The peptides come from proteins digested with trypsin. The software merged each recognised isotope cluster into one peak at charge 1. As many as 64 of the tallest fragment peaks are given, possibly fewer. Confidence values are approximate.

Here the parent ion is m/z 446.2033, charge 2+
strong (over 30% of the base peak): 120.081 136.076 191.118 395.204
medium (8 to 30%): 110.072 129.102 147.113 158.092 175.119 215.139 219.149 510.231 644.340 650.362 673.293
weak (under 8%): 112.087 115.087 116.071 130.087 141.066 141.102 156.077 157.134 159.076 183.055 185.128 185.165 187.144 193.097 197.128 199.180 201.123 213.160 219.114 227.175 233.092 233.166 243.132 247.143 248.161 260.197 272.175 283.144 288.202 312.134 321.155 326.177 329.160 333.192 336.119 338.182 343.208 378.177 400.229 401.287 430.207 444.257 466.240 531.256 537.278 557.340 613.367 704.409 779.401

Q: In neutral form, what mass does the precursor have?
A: 890.392 Da, which is the difference m/z − 1.00728 multiplied by 2.

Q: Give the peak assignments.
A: immonium R-NH3 at 112.09, immonium F at 120.08, immonium Y at 136.08, y1-NH3 at 158.09, y1 at 175.12, a2 at 191.12, b2 at 219.11, y2-NH3 at 321.16, int(YDG) at 336.12, y2 at 338.18, y3-NH3 at 378.18, y3 at 395.20, y4 at 510.23, y5 at 673.29

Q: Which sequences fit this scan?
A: AFYDGYR
Estimated confidence: very high, 98%

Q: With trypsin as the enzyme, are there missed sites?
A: Count: 0.

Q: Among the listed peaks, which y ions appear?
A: y1, y2, y3, y4 and y5.

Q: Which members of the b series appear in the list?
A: b2.